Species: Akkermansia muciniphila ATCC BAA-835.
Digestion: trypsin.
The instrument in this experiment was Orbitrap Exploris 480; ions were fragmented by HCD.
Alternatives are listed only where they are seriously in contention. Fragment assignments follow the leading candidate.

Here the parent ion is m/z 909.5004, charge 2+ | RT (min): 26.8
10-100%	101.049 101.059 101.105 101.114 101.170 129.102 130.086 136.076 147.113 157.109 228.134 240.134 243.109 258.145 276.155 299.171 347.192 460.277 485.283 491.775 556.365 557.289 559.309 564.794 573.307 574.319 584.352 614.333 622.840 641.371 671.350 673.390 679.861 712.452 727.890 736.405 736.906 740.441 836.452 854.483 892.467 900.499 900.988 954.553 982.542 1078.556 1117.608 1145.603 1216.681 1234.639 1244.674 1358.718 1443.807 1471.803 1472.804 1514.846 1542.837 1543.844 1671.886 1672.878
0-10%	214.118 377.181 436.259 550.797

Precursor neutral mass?
1816.986 Da, where the mass equals 2 times (m/z − 1.00728).

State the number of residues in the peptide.
Number of residues: 16.

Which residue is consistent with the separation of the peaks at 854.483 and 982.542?
Difference 128.059, in line with glutamine (Q) (residue mass 128.059).

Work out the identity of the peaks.
- y1, 147.113
- y2, 276.155
- y3, 347.192
- y4, 460.277
- y5, 574.319
- y6, 673.390
- y7, 836.452
- y9, 1078.556
- y11, 1234.639
- b4, 485.283
- b5, 584.352
- b6, 641.371
- b7, 740.441
- b8, 854.483
- b9, 982.542
- b9 2+, 491.775
- b10, 1145.603
- b10 2+, 573.307
- b11, 1244.674
- b11 2+, 622.840
- b12, 1358.718
- b12 2+, 679.861
- b13, 1471.803
- b13 2+, 736.405
- b14, 1542.837
- b15, 1671.886
- y1-H2O, 129.102
- y1-NH3, 130.086
- y2-H2O, 258.145
- y5-NH3, 557.289
- b10-NH3 2+, 564.794
- b11-NH3 2+, 614.333
- b12-NH3 2+, 671.350
- b13-NH3 2+, 727.890
- a9, 954.553
- a10, 1117.608
- a11, 1216.681
- a13, 1443.807
- a14, 1514.846
- prec-H2O 2+, 900.499
- prec-NH3 2+, 900.988
- int VN, 214.118
- int NL, 228.134
- int NQ, 243.109
- int NLA, 299.171
- int YVN, 377.181
- immonium Y, 136.076
- b13 2+ iso1, 736.906
- b13 iso1, 1472.804
- b14 iso1, 1543.844
- b15 iso1, 1672.878

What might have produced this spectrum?
RQSIVGVNQYVNLAEK [0.99]

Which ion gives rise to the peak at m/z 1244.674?
The peak at m/z 1244.674 is the ion b11, which here means the first 11 residues (RQSIVGVNQYV), charge 1+.